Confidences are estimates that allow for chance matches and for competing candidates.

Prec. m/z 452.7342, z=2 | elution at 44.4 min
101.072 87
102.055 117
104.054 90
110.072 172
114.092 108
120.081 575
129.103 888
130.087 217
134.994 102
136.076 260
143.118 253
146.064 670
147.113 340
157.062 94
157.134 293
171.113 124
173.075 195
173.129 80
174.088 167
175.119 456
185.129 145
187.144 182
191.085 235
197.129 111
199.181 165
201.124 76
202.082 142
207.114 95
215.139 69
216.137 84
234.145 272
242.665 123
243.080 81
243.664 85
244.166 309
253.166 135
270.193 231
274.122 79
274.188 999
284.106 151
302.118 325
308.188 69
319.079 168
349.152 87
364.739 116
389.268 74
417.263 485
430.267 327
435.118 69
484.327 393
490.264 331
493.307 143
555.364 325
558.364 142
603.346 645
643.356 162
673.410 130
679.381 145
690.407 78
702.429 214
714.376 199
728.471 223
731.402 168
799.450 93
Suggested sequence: [+42.0106]-MQITDVR (98%)
Elemental formula: C37H65N11O13S
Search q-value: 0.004
Residues the ladder does not order: T4-D5
Explained peaks:
immonium Q: 101.072
immonium M: 104.054
a1: 146.064
y1: 175.119
a2: 274.122
y2: 274.188
b2-H2O: 284.106
b2: 302.118
y4: 490.264
y5: 603.346
y6-NH3: 714.376
y6: 731.402

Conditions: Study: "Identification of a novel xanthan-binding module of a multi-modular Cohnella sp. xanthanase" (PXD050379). The material is from Cohnella sp. Enzyme: trypsin. Instrument: Q Exactive HF; fragmentation: HCD.